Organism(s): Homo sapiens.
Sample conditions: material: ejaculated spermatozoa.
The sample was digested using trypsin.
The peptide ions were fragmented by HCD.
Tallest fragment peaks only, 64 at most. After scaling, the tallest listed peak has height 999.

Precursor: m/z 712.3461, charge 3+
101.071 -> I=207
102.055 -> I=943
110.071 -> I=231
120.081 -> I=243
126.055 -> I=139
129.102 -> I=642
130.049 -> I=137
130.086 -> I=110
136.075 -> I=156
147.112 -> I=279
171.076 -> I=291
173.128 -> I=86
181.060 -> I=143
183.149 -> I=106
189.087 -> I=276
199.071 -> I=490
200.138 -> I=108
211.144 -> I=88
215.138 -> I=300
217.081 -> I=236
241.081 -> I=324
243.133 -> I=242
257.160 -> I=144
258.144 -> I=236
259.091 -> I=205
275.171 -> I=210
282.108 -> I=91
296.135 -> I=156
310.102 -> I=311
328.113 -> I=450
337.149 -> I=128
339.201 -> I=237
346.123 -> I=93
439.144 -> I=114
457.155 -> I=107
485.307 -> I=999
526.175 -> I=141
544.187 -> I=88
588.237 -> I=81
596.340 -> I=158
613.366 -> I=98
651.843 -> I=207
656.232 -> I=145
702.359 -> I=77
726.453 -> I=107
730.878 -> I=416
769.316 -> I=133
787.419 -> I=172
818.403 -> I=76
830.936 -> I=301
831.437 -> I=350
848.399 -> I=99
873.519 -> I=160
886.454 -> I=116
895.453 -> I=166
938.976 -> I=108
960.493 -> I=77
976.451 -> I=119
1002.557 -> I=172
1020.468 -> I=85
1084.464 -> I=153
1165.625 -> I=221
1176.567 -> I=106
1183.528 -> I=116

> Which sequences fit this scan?
ESEESIGTHYEFLQPLQK, probability 0.99

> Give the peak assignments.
{"y4": 485.307, "a1": 102.055, "y1-H2O": 129.102, "b2-H2O": 199.071, "b3-H2O": 328.113, "y12^2": 730.878, "y14^2 13C": 831.437, "int. EE-H2O": 241.081, "y14^2": 830.936, "y1": 147.112, "a2": 189.087, "imm(F)": 120.081, "int. LQP": 339.201, "y2-NH3": 258.144, "b2": 217.081, "imm(H)": 110.071, "y9": 1165.625, "y2": 275.171, "y10^2": 651.843, "imm(Q)": 101.071, "int. EE": 259.091, "y13^2": 787.419, "y8": 1002.557, "y15^2": 895.453, "y7": 873.519, "y5-NH3": 596.340, "imm(Y)": 136.075, "int. GTH": 296.135, "y2-H2O": 257.160, "y15-H2O^2": 886.454, "y1-NH3": 130.086, "y6": 726.453, "b4-H2O": 457.155, "int. PL-CO": 183.149, "y5": 613.366, "b3": 346.123, "b5-H2O": 544.187, "int. PL": 211.144}

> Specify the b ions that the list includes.
b2 and b3.

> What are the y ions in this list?
y1, y2, y4, y5, y6, y7, y8, y9, y10, y12, y13, y14 and y15.